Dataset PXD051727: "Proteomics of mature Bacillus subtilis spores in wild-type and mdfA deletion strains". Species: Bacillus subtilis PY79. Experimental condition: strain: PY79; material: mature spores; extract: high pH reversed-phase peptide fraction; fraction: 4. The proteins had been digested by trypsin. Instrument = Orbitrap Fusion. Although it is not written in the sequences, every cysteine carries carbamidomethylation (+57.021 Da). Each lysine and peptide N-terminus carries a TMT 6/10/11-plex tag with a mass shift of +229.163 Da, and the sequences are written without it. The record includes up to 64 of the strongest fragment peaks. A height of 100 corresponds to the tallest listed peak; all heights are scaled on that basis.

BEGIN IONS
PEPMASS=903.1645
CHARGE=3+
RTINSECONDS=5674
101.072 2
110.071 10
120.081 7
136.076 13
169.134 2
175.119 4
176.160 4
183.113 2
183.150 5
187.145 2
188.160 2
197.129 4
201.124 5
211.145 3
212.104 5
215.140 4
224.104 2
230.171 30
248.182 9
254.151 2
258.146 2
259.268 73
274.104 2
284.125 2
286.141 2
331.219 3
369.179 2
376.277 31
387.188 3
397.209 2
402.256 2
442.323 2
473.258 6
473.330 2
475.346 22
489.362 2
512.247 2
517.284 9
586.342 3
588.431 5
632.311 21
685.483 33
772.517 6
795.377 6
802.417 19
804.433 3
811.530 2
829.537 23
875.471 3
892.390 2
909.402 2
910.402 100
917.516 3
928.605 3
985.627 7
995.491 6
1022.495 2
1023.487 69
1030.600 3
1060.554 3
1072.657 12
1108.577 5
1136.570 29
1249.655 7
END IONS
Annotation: y(1)+ +K (376.277) | y(2)+ +V (475.346) | y(3)+ +I (588.431) | y(4)+ +P (685.483) | y(5)+ +S (772.517) | y(6)+ +G (829.537) | y(7)+ +V (928.605) | y(8)+ +G (985.627) | y(9)+ +S (1072.657) | b(1)+ +T (331.219) | b(2)+ +A (402.256) | b(3)+ +D (517.284) | b(4)+ +D (632.311) | b(5)+ +Y (795.377) | b(6)+ +D (910.402) | b(7)+ +L (1023.487) | b(8)+ +I (1136.570) | b(9)+ +L (1249.655) | y(6)-H2O+ (811.530) | b(6)-H2O+ (892.390) | a(7)+ (995.491) | a(8)+ (1108.577) | int LS-H2O (183.113) | int PI-CO (183.150) | int LT-CO (187.145) | int LT-H2O (197.129) | int LS (201.124) | int PI (211.145) | int LT (215.140) | int LSG (258.146) | int TGD (274.104) | int GDL (286.141) | int LTGD (387.188) | Imm-Y (136.076) | whole tag (230.171)
Peptide call: TADDYDLILTGDLSGVGSPIVK
Match probability: 0.99
PTMs: only the fixed ones
Calculated monoisotopic mass: 2706.4733 Da
Mass error: -0.6 ppm
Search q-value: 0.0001
Protein: Stage V sporulation protein AD (spoVAD, P40869)
Location: 223-244
Protein's organism: Bacillus subtilis